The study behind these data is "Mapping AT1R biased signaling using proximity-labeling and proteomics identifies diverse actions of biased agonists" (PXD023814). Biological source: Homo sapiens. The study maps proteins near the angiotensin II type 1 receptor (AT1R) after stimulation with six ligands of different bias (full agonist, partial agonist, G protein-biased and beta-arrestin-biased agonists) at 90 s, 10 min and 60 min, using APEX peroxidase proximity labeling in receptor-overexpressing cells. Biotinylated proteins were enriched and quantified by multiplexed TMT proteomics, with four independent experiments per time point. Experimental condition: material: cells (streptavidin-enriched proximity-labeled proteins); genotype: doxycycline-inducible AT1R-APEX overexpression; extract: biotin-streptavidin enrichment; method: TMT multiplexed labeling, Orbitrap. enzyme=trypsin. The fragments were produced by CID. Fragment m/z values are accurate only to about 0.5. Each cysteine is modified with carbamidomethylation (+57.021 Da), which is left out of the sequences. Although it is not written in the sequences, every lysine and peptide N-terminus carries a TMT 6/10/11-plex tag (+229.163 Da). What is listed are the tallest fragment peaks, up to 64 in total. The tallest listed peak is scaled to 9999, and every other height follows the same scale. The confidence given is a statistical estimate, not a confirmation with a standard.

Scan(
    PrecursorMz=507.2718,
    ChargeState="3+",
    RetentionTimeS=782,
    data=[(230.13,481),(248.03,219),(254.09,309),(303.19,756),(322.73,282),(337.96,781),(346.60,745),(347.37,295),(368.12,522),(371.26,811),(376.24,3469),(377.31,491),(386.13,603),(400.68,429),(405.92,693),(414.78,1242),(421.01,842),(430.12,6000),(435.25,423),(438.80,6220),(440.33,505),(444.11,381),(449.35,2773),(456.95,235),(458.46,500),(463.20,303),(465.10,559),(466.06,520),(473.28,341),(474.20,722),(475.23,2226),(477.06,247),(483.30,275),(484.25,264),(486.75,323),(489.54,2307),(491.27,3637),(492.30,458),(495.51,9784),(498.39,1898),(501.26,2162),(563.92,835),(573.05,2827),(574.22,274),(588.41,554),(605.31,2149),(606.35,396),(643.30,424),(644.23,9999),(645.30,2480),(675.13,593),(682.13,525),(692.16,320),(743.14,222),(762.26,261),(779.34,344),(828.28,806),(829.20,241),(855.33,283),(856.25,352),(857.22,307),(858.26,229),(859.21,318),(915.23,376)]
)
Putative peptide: DVEAPSSNDK (confident, 99%)
Modifications: only the fixed ones
Monoisotopic mass: 1518.7931 Da
Mass error: +0.3 ppm
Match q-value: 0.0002
Source protein: NPC intracellular cholesterol transporter 1 (NPC1, O15118)
Position in protein: 162-171
Order not fixed by the main ion series: D1-V2, E3-A4
Annotation:
376.24	y1
491.27	y2
605.31	y3
779.34	y5
438.80	y6(2+)
444.11	b2
644.23	b4
371.26	b5(2+)
828.28	b6
414.78	b6(2+)
473.28	y2-H2O
449.35	b7-H2O(2+)
563.92	b9-H2O(2+)
573.05	b9(2+) or b3
501.26	precursor-H2O(3+)
377.31	y1+i
492.30	y2+i
606.35	y3+i
645.30	b4+i
829.20	b6+i